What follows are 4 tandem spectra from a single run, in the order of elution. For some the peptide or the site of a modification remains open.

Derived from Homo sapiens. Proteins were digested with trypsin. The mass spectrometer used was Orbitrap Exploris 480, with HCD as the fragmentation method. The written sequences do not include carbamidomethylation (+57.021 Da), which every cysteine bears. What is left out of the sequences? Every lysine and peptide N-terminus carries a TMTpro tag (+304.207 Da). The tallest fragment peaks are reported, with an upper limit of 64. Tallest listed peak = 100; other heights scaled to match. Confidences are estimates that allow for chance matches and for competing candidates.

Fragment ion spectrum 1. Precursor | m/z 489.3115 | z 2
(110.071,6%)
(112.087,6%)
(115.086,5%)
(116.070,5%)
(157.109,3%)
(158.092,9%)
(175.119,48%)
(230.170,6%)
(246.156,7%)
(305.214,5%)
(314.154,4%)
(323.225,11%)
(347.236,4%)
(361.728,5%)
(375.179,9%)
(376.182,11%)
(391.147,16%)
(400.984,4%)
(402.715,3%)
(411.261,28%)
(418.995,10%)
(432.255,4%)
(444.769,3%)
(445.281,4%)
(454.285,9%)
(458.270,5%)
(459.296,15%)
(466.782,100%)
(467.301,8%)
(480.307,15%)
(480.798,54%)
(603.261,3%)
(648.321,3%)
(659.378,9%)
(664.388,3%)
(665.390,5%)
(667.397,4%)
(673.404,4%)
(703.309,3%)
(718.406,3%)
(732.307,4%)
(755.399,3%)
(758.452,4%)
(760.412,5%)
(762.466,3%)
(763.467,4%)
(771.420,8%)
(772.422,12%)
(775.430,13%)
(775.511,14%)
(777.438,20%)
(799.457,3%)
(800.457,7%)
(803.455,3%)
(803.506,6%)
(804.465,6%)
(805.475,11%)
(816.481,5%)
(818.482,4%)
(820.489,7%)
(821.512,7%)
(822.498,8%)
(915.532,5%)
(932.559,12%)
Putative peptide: not identified

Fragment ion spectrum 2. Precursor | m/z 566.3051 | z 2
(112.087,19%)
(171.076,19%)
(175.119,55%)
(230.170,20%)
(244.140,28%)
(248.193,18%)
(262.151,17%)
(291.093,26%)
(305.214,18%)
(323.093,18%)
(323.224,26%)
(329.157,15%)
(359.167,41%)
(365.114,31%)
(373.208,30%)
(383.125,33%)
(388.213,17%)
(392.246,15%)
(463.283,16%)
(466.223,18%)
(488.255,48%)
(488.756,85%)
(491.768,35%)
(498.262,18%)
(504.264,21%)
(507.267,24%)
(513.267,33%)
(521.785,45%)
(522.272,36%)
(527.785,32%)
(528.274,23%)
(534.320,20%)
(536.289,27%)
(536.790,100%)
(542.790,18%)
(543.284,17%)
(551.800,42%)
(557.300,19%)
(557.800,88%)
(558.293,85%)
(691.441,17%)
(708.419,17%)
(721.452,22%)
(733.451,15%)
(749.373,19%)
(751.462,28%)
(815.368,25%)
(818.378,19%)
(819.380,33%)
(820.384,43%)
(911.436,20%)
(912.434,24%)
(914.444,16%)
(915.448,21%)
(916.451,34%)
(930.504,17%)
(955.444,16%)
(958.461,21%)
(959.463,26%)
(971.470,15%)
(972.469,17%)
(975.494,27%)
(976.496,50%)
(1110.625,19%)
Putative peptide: no reliable match

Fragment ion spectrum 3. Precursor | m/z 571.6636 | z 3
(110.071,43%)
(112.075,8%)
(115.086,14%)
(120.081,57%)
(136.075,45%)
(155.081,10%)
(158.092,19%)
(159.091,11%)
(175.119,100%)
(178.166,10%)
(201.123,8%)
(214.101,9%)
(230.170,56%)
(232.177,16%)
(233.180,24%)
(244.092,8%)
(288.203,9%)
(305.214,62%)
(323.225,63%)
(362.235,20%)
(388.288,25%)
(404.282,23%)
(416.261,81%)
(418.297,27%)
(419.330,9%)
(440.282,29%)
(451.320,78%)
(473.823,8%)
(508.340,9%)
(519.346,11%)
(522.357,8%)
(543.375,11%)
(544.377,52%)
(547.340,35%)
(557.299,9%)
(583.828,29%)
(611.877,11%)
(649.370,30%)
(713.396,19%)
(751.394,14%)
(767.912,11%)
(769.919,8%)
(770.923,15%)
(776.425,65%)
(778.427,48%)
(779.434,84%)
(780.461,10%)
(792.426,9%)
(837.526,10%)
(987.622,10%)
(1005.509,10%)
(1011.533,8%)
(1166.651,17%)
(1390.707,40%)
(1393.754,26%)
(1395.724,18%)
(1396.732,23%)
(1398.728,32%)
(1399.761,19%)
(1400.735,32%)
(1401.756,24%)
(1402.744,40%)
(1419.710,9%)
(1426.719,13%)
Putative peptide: no peptide assigned

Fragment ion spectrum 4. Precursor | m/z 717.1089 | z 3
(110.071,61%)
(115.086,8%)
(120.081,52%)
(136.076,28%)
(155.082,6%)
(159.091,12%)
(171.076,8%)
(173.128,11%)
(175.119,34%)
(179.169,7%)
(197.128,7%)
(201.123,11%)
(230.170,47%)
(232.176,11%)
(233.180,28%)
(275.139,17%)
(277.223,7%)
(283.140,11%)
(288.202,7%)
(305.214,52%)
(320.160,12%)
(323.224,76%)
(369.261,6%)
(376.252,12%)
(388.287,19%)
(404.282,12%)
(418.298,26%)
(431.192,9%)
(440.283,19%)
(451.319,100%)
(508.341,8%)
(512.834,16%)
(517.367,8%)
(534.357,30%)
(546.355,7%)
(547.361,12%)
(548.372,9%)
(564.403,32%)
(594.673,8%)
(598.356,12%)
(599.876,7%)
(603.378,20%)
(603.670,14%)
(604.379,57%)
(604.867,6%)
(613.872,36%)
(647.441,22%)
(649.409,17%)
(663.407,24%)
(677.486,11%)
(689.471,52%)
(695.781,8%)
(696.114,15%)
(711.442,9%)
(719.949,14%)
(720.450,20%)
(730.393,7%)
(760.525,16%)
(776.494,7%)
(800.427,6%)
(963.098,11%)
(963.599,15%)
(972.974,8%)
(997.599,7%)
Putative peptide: none found